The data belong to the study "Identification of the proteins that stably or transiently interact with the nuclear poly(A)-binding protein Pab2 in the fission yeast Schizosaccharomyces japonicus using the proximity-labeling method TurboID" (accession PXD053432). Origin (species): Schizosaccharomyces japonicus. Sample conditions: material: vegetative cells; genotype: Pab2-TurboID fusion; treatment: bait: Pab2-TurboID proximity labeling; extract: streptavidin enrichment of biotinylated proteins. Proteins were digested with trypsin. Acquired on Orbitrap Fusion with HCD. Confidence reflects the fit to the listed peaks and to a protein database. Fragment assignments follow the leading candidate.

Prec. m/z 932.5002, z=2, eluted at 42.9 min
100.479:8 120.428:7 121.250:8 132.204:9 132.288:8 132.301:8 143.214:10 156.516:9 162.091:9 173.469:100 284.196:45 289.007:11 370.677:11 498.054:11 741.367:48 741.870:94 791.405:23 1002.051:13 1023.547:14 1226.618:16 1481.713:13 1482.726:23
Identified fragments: 1226.618 y10, 1481.713 y13 +PSA, 741.367 y13 2+, 284.196 b3 +GLL, 1482.726 y13 isotope
Putative peptide: GLLVPSATTDNELQHLR
Match confidence: weak, 60%